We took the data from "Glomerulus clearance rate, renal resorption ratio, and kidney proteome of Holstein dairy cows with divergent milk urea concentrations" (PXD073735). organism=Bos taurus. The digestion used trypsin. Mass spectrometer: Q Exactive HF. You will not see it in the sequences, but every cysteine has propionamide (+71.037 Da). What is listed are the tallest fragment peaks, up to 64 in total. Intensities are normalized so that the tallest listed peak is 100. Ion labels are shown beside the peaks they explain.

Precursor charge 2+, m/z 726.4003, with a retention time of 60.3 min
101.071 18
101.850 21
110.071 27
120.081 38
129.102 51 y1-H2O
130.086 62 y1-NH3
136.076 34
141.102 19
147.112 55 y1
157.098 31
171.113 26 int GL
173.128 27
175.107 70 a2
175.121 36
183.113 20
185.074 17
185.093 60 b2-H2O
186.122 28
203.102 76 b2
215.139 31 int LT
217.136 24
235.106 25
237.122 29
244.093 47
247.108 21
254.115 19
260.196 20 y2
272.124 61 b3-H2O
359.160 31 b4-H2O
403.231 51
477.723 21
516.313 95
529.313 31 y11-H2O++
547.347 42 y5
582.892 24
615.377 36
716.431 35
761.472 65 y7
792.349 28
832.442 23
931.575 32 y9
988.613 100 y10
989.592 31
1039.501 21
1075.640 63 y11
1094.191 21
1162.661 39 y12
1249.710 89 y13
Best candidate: TTSSSGGLTISSLLK
Conf.: confident, 99%
Alternatives: -
Modified residues: none | Elemental formula: C61H110N16O24 | Calculated monoisotopic mass: 1450.7879 Da | Mass error: -1.3 ppm | Share of listed intensity explained: 54% | Organism: Bos taurus | Measured neutral mass: 1450.786 Da | Residues the ladder does not order: G7-L8, T9-I10, S11-L13